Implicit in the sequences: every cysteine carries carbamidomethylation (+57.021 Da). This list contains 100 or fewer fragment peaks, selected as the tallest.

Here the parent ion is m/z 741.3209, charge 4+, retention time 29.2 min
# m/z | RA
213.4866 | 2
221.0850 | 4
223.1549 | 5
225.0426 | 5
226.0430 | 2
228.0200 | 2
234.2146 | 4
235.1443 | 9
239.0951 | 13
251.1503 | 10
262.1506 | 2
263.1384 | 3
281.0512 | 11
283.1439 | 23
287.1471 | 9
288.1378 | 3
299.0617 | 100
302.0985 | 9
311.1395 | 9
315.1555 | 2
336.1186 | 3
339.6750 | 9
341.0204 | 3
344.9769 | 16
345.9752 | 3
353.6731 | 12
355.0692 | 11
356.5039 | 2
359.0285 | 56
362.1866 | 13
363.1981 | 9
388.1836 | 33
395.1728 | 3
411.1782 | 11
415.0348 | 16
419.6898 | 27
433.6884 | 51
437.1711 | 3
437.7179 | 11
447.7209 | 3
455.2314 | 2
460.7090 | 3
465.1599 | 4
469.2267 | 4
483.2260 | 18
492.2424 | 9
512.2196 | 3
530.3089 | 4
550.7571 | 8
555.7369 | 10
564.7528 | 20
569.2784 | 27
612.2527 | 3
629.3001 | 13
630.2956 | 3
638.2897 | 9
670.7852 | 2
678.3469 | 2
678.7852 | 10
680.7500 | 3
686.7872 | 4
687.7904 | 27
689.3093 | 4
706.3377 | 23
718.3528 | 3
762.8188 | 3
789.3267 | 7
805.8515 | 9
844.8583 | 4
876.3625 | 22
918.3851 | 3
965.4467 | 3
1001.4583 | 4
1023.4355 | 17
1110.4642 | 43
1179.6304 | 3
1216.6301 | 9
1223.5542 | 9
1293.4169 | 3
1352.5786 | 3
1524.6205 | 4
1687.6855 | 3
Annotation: 262.1506: y2 +SR, 363.1981: y3 +T, 492.2424: y4 +E, 629.3001: y5 +H, 315.1555: y5²⁺, 789.3267: y6 +C, 395.1728: y6²⁺, 876.3625: y7 +S, 1023.4355: y8 +F, 512.2196: y8²⁺, 1110.4642: y9 +S, 555.7369: y9²⁺, 1223.5542: y10 +I, 1352.5786: y11 +E, 1524.6205: y13 +GD, 762.8188: y13²⁺, 1687.6855: y14 +Y, 612.2527: y15³⁺ +F, 287.1471: b2 +[Carbamyl]-SR, 455.2314: b4 +PA, 569.2784: b5 +N, 706.3377: b6 +H, 353.6731: b6²⁺, 433.6884: b7²⁺ +C, 965.4467: b8 +V, 483.2260: b8²⁺, 564.7528: b9²⁺ +Y, 638.2897: b10²⁺ +F, 805.8515: b13²⁺ +YGD, 689.3093: b6-NH3, 918.3851: b15-NH3²⁺, 678.3469: a6, 235.1443: int(VY-CO), 263.1384: int(VY), 283.1439: int(YF-CO), 302.0985: int(GDE), 311.1395: int(YF), 336.1186: int(YGD), 465.1599: int(YGDE)
Peptide candidates:
  [Carbamyl]-SRPANHCVYFYGDEISFSCHETSR (almost certain, 99%)
Formula: C126H180N38O42S2; Calculated mass: 2961.2559 Da; Precursor mass error: -0.5 ppm; Intensity explained: 47%; Bonds covered: 19 of 23; Taxon: Homo sapiens; Observed mass: 2961.254 Da

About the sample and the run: Sample origin: Homo sapiens. The sample: material: lung tissue; clinical group: lung squamous cell carcinoma tumor; method: label-free LC-MS/MS, Q Exactive, basic reversed-phase fractionation; fraction: bRPLC fraction 08. The peptides come from proteins digested with trypsin. Fragmentation type: HCD.